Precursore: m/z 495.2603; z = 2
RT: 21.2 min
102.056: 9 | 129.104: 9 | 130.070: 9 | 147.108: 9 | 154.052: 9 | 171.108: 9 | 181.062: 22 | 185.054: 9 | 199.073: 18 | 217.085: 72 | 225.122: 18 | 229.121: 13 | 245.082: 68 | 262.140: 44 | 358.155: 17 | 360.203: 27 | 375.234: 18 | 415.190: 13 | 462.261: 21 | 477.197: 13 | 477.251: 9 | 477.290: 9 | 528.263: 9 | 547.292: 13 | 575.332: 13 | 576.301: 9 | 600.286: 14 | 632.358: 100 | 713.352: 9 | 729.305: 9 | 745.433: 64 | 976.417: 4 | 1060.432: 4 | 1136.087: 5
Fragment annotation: immonium E at 102.056, a2 at 217.085, b2 at 245.082, y2 at 262.140, b3 at 358.155, b4 at 415.190, y4 at 462.261, b5 at 528.263, y5 at 575.332, y6 at 632.358, y7 at 745.433
First choice: DELGLSLDK
Chance of being right: 0.98
Modified residues: none; Molecular formula: C42H72N10O17; Precursor error: -1.7 ppm; Bond coverage: 5 of 8; Neutral mass: 988.506 Da; Stretches of unproven order: D1-E2, S6-L7, D8-K9

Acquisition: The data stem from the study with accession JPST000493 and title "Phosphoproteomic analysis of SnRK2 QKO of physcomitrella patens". Conditions of this sample: organism: Physcomitrella patens. Proteins were digested with trypsin. Run on TripleTOF 5600.